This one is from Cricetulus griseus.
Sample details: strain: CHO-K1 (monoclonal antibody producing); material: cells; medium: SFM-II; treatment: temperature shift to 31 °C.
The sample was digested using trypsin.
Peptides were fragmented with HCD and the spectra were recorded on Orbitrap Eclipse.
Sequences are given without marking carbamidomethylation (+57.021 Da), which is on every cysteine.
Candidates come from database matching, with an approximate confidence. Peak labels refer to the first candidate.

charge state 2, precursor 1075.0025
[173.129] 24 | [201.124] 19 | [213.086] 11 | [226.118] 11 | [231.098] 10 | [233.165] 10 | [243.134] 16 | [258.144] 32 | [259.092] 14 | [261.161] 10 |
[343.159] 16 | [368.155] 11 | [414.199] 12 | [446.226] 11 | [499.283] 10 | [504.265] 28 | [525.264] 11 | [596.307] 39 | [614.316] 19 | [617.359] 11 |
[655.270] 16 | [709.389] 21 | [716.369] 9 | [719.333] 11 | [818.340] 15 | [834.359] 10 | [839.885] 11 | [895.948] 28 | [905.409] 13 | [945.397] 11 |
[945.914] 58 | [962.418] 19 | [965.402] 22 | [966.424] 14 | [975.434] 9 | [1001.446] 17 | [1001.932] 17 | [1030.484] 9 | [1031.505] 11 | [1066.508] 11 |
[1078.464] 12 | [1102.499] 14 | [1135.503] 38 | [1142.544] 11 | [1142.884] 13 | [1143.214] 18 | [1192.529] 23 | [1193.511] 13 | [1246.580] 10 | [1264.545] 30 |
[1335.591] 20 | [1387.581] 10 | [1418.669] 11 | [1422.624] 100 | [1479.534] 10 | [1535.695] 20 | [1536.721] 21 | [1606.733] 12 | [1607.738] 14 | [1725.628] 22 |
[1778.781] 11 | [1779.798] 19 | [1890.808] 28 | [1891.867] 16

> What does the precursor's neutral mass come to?
It comes to 2147.990 Da, via (m/z − 1.00728) × 2.

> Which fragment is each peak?
231.098 [y2], 368.155 [y3], 655.270 [y6], 818.340 [y7], 965.402 [y8], 1078.464 [y9], 1135.503 [y10], 1264.545 [y11], 1335.591 [y12], 1422.624 [y13], 1535.695 [y14], 1606.733 [y15], 1778.781 [y17], 1891.867 [y18], 201.124 [b2], 258.144 [b3], 614.316 [b7], 213.086 [y2-H2O], 525.264 [b6-H2O], 596.307 [b7-H2O], 709.389 [b8-H2O], 173.129 [a2], 1066.508 [p-NH3 2+], 233.165 [internal LF-CO], 261.161 [internal LF], 343.159 [internal GLGD], 1607.738 [y15 isotope], 1779.798 [y17 isotope]

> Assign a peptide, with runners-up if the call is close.
TVGLGDAISAEGLFYSEAHPD (confidence 99%)

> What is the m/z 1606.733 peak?
The peak at m/z 1606.733 is the ion y15, which here means the last 15 residues (AISAEGLFYSEAHPD), charge 1+.

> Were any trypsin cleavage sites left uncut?
It has none.

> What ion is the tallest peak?
At m/z 1422.624: y13, corresponding to the last 13 residues (SAEGLFYSEAHPD), charge 1+.